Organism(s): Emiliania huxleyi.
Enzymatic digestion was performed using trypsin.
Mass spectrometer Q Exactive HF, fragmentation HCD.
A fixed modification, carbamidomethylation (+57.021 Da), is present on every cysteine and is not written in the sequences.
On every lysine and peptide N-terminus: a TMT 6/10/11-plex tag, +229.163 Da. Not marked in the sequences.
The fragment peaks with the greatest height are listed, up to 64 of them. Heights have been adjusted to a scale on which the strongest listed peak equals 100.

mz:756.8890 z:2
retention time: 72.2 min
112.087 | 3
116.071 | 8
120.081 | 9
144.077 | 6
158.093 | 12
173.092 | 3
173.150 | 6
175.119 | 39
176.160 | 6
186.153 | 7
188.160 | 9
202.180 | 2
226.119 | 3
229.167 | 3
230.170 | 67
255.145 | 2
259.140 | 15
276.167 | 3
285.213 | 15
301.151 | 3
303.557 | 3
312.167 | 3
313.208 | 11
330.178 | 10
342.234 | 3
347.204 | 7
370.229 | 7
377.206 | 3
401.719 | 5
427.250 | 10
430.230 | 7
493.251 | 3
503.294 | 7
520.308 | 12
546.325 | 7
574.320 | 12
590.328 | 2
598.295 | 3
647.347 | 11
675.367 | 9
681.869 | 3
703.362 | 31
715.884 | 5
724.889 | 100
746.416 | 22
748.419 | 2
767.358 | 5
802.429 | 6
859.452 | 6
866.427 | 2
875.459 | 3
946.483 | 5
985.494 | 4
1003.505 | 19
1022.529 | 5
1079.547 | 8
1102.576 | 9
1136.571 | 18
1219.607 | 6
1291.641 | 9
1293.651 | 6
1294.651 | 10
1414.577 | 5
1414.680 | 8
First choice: M[Oxidation]GGFEVGSGVATR
Est. probability: 0.99
Modified residues: oxidation on M1; Molecular formula: C61[13C]4H106N17[15N]O21S; Theoretical neutral mass: 1511.7605 Da; Share of listed intensity explained: 71%; Precursor neutral mass: 1511.763 Da; Order taken from the database: G9-V10
Matched peaks: 112.087 is immonium R-NH3; 120.081 is immonium F; 158.093 is y1-NH3+; 175.119 is y1+; 230.170 is intact tag; 259.140 is y2-NH3+; 276.167 is y2+; 301.151 is int. VGSG; 330.178 is y3-NH3+; 347.204 is y3+; 370.229 is b2-CH4SO+; 377.206 is b1+; 427.250 is b3-CH4SO+; 503.294 is y5+; 574.320 is b4-CH4SO+; 590.328 is y6+; 647.347 is y7+; 703.362 is b5-CH4SO+; 724.889 is prec-CH4SO++; 746.416 is y8+; 767.358 is b5+; 802.429 is b6-CH4SO+; 859.452 is b7-CH4SO+; 866.427 is b6+; 875.459 is y9+; 946.483 is b8-CH4SO+; 1003.505 is b9-CH4SO+; 1022.529 is y10+; 1079.547 is y11+; 1102.576 is b10-CH4SO+; 1136.571 is y12+; 1219.607 is b11-H2O+